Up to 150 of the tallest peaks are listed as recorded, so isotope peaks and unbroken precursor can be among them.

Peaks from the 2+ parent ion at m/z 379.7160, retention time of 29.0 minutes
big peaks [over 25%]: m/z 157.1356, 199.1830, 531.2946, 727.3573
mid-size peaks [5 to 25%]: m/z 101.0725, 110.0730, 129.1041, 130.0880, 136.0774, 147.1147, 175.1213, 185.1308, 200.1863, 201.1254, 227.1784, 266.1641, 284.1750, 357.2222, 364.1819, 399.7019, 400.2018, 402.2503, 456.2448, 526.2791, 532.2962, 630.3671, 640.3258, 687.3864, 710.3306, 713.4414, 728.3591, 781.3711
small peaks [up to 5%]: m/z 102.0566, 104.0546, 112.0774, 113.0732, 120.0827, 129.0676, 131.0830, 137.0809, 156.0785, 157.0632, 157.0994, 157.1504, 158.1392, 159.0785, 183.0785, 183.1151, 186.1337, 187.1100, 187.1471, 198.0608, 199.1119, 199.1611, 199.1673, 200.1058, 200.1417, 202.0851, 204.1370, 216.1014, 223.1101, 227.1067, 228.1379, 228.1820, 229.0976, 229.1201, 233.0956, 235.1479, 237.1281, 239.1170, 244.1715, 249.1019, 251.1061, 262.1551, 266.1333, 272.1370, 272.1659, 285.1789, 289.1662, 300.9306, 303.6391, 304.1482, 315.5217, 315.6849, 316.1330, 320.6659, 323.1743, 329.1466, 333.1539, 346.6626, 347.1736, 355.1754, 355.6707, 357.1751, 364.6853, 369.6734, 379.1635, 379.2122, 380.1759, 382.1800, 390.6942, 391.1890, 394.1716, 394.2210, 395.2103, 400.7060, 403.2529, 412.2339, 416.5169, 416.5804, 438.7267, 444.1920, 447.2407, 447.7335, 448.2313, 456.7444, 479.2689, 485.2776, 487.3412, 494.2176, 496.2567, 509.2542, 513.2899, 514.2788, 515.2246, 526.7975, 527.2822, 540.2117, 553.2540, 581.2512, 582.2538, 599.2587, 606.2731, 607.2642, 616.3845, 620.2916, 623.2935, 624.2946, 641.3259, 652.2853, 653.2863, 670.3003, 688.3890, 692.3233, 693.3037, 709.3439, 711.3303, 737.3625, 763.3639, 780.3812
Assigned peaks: 531.29 is y4, 402.25 is y3, 687.39 is y6, 101.07 is a2, 532.30 is y4+i, 630.37 is y5, 175.12 is y1, 129.07 is b2, 513.29 is y4-H2O, 228.14 is b3, 289.17 is y2, 688.39 is y6+i, 272.14 is y2-NH3, 403.25 is y3+i, 200.14 is a3, 102.06 is imm. E, 315.68 is y5²⁺
Best match: AGVELNR, 90%
Modifications: none; Molecular formula: C31H55N11O11; Calculated mass: 757.4083 Da; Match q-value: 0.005; Protein's organism: Leuconostoc gelidum; Neutral mass: 757.417 Da

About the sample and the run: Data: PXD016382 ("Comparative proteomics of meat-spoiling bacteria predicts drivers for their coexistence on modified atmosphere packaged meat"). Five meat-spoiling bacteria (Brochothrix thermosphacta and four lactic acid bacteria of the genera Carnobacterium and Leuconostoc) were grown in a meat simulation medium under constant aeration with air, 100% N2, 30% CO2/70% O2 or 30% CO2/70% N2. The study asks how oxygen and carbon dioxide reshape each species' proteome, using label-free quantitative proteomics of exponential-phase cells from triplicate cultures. The sample: material: bacterial cells; medium: meat simulation medium; time: exponential growth phase. Protease: trypsin. Tandem mass spectra were obtained on Q Exactive HF-X by means of HCD fragmentation.